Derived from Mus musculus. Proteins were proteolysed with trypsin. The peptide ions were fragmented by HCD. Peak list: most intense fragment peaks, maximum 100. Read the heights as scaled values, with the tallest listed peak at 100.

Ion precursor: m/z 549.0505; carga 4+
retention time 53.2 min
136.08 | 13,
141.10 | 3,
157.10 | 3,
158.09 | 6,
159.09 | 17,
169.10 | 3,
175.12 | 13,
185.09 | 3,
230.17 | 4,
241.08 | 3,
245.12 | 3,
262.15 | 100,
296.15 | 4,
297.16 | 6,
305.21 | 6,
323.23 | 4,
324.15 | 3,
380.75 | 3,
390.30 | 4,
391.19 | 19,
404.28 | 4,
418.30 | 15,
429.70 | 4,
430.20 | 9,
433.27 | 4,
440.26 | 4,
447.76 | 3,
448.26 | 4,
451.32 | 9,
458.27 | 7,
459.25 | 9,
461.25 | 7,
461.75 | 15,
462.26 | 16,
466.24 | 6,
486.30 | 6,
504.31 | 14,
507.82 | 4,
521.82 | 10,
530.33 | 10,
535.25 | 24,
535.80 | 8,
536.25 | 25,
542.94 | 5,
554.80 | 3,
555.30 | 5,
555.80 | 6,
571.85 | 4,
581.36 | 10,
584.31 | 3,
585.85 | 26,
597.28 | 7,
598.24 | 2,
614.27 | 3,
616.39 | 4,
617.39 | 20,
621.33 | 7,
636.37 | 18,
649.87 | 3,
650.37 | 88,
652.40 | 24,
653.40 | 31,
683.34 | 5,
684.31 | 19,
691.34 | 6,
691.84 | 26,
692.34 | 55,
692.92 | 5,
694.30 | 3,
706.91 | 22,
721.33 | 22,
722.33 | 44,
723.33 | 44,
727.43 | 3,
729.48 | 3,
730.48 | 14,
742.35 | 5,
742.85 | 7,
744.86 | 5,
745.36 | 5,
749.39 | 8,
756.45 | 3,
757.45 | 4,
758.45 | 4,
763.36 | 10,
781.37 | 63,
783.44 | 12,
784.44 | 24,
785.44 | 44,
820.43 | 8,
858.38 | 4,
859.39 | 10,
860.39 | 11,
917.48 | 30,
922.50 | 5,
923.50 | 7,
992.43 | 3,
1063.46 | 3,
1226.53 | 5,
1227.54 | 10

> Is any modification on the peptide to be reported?
Yes. To be listed: a TMTpro tag on the N-terminus.

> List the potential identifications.
(+304.21)-VLSRPNAQELPSMYQR
Confidence: very strong

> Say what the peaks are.
136.08 → imm Y
158.09 → y1-NH3
175.12 → y1
305.21 → cleaved tag
380.75 → b4^2+
391.19 → y6^2+
404.28 → b1
466.24 → y3
486.30 → b6^2+
521.82 → b7^2+
585.85 → b8^2+
597.28 → y4
650.37 → b9^2+
684.31 → y5
706.91 → b10^2+
763.36 → y6-H2O
781.37 → y6

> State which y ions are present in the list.
y1, y3, y4, y5 and y6.

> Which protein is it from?
Prohibitin-2 (Phb2, O35129), residues 108 to 123.

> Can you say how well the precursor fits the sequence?
m/z calculated: 549.0497. Resulting error: +1.5 ppm.

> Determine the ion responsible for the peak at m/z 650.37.
At m/z 650.37: b9^2+, corresponding to the first 9 residues (VLSRPNAQE), charge 2+.